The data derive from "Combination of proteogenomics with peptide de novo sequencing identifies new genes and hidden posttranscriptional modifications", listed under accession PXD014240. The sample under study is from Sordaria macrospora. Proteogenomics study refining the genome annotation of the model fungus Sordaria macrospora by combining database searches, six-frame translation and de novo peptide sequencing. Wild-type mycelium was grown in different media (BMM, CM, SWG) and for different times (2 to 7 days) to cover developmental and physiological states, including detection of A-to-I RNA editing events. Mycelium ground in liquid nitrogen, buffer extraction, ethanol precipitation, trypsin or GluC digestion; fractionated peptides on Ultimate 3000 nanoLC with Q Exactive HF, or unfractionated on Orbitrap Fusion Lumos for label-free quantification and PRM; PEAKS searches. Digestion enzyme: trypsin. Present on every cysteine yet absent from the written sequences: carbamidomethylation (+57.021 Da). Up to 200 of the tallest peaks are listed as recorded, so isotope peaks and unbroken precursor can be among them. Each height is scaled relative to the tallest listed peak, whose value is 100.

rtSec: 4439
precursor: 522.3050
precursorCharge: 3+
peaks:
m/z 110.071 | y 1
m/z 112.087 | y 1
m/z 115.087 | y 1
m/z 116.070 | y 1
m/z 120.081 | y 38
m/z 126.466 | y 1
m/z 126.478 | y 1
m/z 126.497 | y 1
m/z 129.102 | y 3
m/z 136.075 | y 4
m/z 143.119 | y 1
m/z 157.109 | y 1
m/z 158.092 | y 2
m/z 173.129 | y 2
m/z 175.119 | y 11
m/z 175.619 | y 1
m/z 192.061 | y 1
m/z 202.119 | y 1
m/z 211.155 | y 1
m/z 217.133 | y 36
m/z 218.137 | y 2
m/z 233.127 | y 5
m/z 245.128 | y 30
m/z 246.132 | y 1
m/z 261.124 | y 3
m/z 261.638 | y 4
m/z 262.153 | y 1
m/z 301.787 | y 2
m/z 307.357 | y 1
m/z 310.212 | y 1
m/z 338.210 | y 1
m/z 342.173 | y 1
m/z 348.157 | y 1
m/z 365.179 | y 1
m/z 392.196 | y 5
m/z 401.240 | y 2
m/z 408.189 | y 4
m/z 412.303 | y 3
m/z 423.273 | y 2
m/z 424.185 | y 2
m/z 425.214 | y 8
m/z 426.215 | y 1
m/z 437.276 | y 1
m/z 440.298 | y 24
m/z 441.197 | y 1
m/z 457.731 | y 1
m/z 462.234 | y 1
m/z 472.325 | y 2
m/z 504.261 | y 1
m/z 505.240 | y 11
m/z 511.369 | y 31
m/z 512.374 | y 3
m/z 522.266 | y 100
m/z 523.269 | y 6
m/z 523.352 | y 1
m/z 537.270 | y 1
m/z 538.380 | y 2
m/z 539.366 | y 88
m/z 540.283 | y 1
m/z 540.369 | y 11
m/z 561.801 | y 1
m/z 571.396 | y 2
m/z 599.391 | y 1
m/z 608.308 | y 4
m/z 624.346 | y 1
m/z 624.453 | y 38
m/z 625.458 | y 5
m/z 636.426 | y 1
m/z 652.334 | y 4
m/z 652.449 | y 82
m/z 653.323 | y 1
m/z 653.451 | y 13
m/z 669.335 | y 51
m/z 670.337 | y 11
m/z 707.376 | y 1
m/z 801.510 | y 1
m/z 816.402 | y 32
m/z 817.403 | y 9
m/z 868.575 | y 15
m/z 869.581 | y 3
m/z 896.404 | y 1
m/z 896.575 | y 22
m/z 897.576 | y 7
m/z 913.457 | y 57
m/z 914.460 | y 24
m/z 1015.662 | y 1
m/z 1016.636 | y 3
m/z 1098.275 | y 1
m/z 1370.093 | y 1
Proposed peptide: RVIAVLPFFPYSR
Estimated probability: 99%
Modifications: none
Share of listed intensity explained: 81%
Bond coverage: 9 of 12
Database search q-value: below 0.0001
From protein: ribose-phosphate diphosphokinase (SMACR_03966, A0A8S8ZYG5)
Protein's organism: Sordaria macrospora
Observed mass: 1563.893 Da
Stretches of unproven order: R1-A4
Fragment matches:
- immonium R-17, 112.087
- b2-17^2, 120.081
- immonium Y, 136.075
- y1-18, 157.109
- y1-17, 158.092
- y1, 175.119
- internal PF-28, 217.133
- internal PF-28 iso1, 218.137
- internal PY-28, 233.127
- internal PF, 245.128
- internal PF iso1, 246.132
- internal PY, 261.124
- y4^2, 261.638
- y2, 262.153
- internal VLP, 310.212
- internal PYS, 348.157
- internal PFF, 392.196
- y3-17, 408.189
- a4, 412.303
- b4-17, 423.273
- y3, 425.214
- y3 iso1, 426.215
- b4, 440.298
- y4-18, 504.261
- y4-17, 505.240
- a5, 511.369
- a5 iso1, 512.374
- b5, 539.366
- b5 iso1, 540.369
- a6, 624.453
- a6 iso1, 625.458
- b6, 652.449
- b6 iso1, 653.451
- y5, 669.335
- y5 iso1, 670.337
- y6, 816.402
- y6 iso1, 817.403
- a8, 868.575
- a8 iso1, 869.581
- b8, 896.575
- b8 iso1, 897.576
- y7, 913.457
- y7 iso1, 914.460